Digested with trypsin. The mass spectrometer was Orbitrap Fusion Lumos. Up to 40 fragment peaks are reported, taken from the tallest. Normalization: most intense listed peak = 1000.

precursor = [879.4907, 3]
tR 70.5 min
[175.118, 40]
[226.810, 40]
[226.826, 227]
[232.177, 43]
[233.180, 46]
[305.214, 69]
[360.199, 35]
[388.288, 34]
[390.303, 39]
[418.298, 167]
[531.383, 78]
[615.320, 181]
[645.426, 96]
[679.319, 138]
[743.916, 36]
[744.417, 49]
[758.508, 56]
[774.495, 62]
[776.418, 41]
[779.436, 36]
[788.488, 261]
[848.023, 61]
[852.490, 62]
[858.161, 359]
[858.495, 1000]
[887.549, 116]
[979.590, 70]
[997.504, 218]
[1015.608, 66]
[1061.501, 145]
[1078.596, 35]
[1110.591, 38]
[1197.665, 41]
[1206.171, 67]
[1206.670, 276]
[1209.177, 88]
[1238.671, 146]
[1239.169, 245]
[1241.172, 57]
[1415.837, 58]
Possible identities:
  (tmtpro)-LLNLEQAGK(tmtpro)PVADAASM(ox)QR	confident, 99%
Elemental formula: C101[13C]14H196N28[15N]4O35S | Error: -4.2 ppm | Share of listed intensity explained: 62% | Bond coverage: 9 of 18 | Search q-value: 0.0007 | Precursor neutral mass: 2635.450 Da | Order taken from the database: A7-K9, P10-D13, A14-Q18
What each peak is: 175.118 is y1+, 305.214 is whole tag, 390.303 is a1+, 418.298 is b1+, 531.383 is b2+, 615.320 is y6-CH4SO+, 645.426 is b3+, 679.319 is y6+, 758.508 is b4+, 788.488 is b9++, 858.161 is parent-CH4SO+++, 858.495 is parent-CH4SO+++ isotope, 887.549 is b5+, 997.504 is y10-CH4SO+, 1015.608 is b6+, 1061.501 is y10+